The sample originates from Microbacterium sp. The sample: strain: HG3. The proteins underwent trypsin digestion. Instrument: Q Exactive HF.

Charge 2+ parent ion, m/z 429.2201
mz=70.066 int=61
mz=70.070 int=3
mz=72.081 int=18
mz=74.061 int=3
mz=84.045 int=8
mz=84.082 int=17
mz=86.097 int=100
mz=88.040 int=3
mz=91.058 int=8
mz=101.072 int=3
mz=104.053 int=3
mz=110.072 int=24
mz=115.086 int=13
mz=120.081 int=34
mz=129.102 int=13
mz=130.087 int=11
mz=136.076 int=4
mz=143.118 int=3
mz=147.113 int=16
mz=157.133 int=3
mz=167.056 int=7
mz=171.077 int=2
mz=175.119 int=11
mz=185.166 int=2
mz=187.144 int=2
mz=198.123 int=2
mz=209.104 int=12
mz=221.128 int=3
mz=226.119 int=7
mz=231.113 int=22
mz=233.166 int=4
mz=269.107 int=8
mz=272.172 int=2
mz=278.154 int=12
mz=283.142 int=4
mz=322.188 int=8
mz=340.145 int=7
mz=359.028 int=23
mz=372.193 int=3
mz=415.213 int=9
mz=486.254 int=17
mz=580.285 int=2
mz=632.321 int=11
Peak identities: 86.10 is Imm-L/I | 120.08 is Imm-F | 110.07 is Imm-H | 231.11 is a2 | 486.25 is y4 | 84.08 is Imm-K-NH3 | 147.11 is y1 | 129.10 is y1-H2O | 278.15 is y2 | 209.10 is int. AH | 130.09 is y1-NH3 | 415.21 is y3 | 269.11 is int. HM | 322.19 is int. LAH | 84.05 is a1 | 340.15 is int. AHM | 372.19 is b3 | 104.05 is Imm-M | 101.07 is Imm-Q | 580.29 is b5
Leading candidate: [Gln->pyro-Glu]-QFLAHMK, near certain
PTMs: cyclisation to pyroglutamate on the N-terminus
Formula: C40H60N10O9S
Measured neutral mass: 856.426 Da
Stretches of unproven order: Q1-L3